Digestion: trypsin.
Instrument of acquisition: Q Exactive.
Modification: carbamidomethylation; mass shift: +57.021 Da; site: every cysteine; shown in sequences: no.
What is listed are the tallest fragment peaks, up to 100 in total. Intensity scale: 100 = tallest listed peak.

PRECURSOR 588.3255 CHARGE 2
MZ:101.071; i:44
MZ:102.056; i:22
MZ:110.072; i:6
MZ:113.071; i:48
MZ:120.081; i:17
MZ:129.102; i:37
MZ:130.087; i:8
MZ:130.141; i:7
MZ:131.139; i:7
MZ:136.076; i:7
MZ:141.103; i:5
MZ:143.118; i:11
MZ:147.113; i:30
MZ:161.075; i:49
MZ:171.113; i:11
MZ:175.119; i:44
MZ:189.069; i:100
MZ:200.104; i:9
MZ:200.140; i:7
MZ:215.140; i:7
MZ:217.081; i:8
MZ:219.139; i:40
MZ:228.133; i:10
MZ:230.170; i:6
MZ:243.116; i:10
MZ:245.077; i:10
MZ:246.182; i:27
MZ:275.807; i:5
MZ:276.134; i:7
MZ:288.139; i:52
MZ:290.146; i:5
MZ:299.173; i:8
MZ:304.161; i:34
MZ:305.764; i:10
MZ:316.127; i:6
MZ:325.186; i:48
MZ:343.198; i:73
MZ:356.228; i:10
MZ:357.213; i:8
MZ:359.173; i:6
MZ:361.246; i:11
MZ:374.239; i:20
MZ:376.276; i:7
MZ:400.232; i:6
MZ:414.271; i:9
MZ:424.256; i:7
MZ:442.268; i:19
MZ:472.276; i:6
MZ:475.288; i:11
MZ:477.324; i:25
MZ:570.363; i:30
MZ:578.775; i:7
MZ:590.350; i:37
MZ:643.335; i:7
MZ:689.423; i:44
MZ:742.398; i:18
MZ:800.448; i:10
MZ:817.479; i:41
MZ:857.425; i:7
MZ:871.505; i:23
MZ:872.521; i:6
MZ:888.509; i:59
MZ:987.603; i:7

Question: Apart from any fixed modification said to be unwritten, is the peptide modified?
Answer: No, there is none to report.

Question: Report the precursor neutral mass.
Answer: 1174.636 Da, obtained as 2 × (m/z − 1.00728).

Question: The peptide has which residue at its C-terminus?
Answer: Residue: lysine (K).

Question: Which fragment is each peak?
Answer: y1 = 147.113 | y3 = 361.246 | y5 = 590.350 | y6 = 689.423 | y7 = 817.479 | y8 = 888.509 | b2 = 189.069 | b3 = 288.139 | b4 = 359.173 | y1-18 = 129.102 | y1-17 = 130.087 | y4-17 = 472.276 | y7-17 = 800.448 | y7-18^2 = 400.232 | y8-17 = 871.505 | a2 = 161.075 | int. VAQ = 299.173 | int. QTL-18 = 325.186 | int. QTL = 343.198 | imm. Q = 101.071

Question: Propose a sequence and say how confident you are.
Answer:
  GMVAQVTQTLK	99%

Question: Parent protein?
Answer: Apolipoprotein B-100 (APOB, P04114), residues 277 to 287.

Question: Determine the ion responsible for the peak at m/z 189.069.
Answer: m/z 189.069 is labelled b2, which refers to the first 2 residues (GM), charge 1+.